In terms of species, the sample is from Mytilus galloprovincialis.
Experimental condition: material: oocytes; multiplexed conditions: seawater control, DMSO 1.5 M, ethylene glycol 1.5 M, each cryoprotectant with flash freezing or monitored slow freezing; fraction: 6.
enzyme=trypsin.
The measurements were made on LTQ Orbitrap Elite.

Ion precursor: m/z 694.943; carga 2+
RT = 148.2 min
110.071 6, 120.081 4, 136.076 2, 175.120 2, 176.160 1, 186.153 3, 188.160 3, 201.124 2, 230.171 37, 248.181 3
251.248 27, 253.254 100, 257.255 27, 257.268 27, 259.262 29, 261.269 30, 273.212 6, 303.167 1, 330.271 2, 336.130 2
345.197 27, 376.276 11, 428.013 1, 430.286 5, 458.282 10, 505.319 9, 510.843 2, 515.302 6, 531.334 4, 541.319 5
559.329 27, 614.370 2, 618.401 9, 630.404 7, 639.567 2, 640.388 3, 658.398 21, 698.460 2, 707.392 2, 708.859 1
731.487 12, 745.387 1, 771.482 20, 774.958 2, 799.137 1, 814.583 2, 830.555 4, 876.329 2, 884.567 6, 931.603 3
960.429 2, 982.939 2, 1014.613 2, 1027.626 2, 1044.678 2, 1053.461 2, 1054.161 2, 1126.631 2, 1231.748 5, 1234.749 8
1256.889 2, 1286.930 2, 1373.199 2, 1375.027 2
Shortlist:
1. [TMT6plex]-DLTVLLEK[TMT6plex]: 99%
Formula: C58[13C]8H115N11[15N]2O18 | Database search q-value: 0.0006 | Measured neutral mass: 1387.871 Da
Labelled peaks: 230.171 is intact tag | 345.197 is b1 | 559.329 is b3 | 658.398 is b4 | 771.482 is b5 | 731.487 is y4 | 376.276 is y1 | 458.282 is b2 | 618.401 is y3 | 505.319 is y2 | 630.404 is a4 | 884.567 is b6 | 430.286 is a2 | 541.319 is b3-H2O | 830.555 is y5 | 531.334 is a3 | 931.603 is y6 | 640.388 is b4-H2O | 1044.678 is y7